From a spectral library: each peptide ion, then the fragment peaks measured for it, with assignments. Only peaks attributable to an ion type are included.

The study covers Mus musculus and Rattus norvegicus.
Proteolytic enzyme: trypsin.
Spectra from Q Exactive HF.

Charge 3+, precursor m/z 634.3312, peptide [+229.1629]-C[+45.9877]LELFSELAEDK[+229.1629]
120.080 (82) [immonium F]
199.070 (9) [internal SE-H2O]
217.081 (10) [internal SE]
230.169 (72) [tag ion]
351.170 (8) [a1+]
376.273 (64) [y1+]
379.165 (34) [b1+]
464.253 (12) [a2+]
491.299 (47) [y2+]
492.248 (25) [b2+]
593.295 (19) [a3+]
602.330 (12) [y3-H2O+]
620.342 (61) [y3+]
621.291 (100) [b3+]
691.378 (62) [y4+]
706.381 (7) [a4+]
734.373 (74) [b4+]
804.462 (10) [y5+]
853.445 (5) [a5+]
881.442 (26) [b5+]
950.462 (22) [b6-H2O+]
968.468 (11) [b6+]
1079.501 (13) [b7-H2O+]
1097.517 (35) [b7+]
1210.600 (5) [b8+]
Match confidence: near certain

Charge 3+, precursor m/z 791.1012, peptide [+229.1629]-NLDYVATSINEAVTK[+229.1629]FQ
120.080 (14) [immonium F]
136.075 (17) [immonium Y]
147.075 (10) [y1+]
226.081 (7) [internal NE-H2O]
230.169 (79) [tag ion]
244.091 (15) [internal NE]
294.143 (13) [y2+]
315.128 (8) [internal NEA]
344.211 (19) [b1+]
429.299 (6) [a2+]
441.300 (11) [internal TK[+229.1629]-H2O]
457.294 (11) [b2+]
459.310 (7) [internal TK[+229.1629]]
572.321 (100) [b3+]
651.399 (13) [y3+]
707.389 (9) [a4+]
735.383 (60) [b4+]
752.445 (37) [y4+]
806.455 (7) [a5+]
834.451 (42) [b5+]
851.514 (18) [y5+]
905.487 (23) [b6+]
922.550 (14) [y6+]
988.524 (7) [b7-H2O+]
1006.536 (10) [b7+]
1075.557 (17) [b8-H2O+]
1093.566 (7) [b8+]
1165.635 (11) [y8+]
1188.640 (8) [b9-H2O+]
Match confidence: near certain

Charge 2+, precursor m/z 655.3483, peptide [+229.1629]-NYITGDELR
112.086 (8) [immonium R-NH3]
136.075 (36) [immonium Y]
158.092 (26) [y1-NH3+]
175.118 (64) [y1+]
215.137 (8) [internal IT]
230.169 (100) [tag ion]
245.075 (10) [internal DE]
271.175 (13) [y2-NH3+]
274.102 (14) [internal TGD]
288.201 (68) [y2+]
316.216 (17) [a1+]
344.211 (50) [b1+]
417.243 (39) [y3+]
479.279 (16) [a2+]
507.274 (32) [b2+]
620.357 (23) [b3+]
646.836 (13) [prec-NH3++]
690.336 (13) [y6+]
721.404 (9) [b4+]
893.452 (45) [b6+]
966.480 (10) [y8+]
1022.495 (38) [b7+]
Match confidence: near certain